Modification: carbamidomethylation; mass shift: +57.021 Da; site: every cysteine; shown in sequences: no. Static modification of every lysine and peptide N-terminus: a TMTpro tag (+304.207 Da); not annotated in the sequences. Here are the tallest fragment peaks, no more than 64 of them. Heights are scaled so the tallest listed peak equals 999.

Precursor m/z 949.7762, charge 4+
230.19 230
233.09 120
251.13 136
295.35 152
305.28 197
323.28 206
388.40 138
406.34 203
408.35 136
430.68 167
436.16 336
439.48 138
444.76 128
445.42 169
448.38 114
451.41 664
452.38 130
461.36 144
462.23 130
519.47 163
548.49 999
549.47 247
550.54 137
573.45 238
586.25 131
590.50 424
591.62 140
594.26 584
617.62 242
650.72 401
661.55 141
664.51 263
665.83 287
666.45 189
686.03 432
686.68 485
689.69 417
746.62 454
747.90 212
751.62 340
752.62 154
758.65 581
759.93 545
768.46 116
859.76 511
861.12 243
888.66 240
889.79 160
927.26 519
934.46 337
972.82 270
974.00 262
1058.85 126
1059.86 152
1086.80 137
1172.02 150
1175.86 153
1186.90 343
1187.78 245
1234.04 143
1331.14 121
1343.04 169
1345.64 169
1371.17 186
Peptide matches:
#1 TLAVGLINM[Oxidation]AEVM[Oxidation]QHPNEGALVLGLHSNVK - 98%
PTMs: oxidation on M9 and oxidation on M13; Molecular formula: C154[13C]14H281N41[15N]4O49S2; Calculated monoisotopic mass: 3795.0672 Da; Error: +2.2 ppm; Cleavages seen: 13 of 29; Protein match: Phosphofurin acidic cluster sorting protein 1 (Pacs1, Q8K212); Organism: Mus musculus; Order taken from the database: M9-L25
Ion assignments:
mz,ion
451.41,y1
859.76,b6
746.62,b5
590.50,b3
689.69,b4
751.62,y4
972.82,b7
664.51,y3
888.66,y5
406.34,b1
519.47,b2
889.79,y5 13C
752.62,y4 13C
1172.02,b19++ or y8
661.55,a4
591.62,b3 13C
550.54,y2
1086.80,b8
452.38,y1 13C
1058.85,y7 or a8

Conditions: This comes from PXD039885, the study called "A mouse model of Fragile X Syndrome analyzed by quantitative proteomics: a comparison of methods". The analysed material came from Mus musculus. The sample: material: cerebellum; tmt mix: wild type and Fmr1 knockout. Digestion protease: trypsin. Mass spectrometer: Orbitrap Eclipse. Fragmentation method: HCD. Expect fragment mass errors of up to 0.5 m/z.